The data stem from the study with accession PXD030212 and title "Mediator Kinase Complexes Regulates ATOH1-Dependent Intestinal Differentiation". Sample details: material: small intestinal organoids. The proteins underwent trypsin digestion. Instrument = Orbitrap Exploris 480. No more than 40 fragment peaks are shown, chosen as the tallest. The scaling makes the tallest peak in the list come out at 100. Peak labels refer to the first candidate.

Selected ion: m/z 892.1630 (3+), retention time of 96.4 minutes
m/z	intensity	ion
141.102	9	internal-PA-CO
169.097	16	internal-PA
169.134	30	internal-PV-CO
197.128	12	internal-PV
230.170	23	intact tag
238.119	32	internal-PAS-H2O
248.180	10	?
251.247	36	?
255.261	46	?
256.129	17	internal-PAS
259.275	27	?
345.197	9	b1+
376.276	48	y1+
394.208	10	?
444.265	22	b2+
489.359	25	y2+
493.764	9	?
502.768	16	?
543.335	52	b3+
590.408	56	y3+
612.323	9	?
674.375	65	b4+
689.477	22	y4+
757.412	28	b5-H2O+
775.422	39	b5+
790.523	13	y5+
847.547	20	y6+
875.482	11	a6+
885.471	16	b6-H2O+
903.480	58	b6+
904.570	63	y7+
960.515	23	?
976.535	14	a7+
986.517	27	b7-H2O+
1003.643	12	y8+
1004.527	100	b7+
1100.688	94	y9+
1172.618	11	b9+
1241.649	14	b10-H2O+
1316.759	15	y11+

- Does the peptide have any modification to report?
  Yes. To report: a TMT 6/10/11-plex tag on the N-terminus and a TMT 6/10/11-plex tag on K22.

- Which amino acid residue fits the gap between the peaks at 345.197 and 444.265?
  Here the gap is 99.068, a match for valine (V) with its residue mass of 99.068.

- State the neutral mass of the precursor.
  2673.467 Da, found by subtracting 1.00728 from the m/z and multiplying the difference by 3.

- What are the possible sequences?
  [TMT6plex]-DVVMTQTPASVSEPVGGTVTIK[TMT6plex]
Certainty: near certain, 99%

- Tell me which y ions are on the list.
  y1, y2, y3, y4, y5, y6, y7, y8, y9 and y11.